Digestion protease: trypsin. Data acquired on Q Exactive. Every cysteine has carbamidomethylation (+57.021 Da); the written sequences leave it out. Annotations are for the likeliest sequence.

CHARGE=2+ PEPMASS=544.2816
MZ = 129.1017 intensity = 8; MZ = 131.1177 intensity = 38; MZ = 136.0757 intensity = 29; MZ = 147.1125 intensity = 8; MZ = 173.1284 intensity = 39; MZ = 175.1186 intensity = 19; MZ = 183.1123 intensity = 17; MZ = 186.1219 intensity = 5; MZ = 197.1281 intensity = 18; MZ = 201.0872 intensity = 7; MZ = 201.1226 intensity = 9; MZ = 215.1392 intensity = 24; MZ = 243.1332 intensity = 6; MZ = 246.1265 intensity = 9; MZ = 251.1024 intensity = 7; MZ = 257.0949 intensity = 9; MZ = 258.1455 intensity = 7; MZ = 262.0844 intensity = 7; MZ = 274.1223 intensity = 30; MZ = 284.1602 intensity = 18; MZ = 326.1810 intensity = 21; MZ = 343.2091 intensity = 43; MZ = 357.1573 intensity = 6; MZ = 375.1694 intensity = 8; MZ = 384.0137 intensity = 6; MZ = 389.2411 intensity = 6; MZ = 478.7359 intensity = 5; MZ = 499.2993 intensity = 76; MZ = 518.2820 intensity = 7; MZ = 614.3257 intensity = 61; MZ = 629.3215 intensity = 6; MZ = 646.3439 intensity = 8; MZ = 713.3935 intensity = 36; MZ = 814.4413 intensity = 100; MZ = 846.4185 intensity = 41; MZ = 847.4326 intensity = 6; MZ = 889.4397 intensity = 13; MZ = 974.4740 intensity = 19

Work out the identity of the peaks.
814.44 y8 | 499.30 y5 | 614.33 y6 | 343.21 y3 | 173.13 int TV-CO | 713.39 y7 | 274.12 b2 | 326.18 y3-NH3 | 974.47 y9 | 175.12 y1 | 197.13 int VP | 183.11 int TV-H2O | 246.13 a2 | 201.12 int TV | 375.17 b3 | 262.08 int CT | 357.16 b3-H2O | 478.74 y9-H2O^2

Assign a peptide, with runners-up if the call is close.
ICTVDGVPAR, confident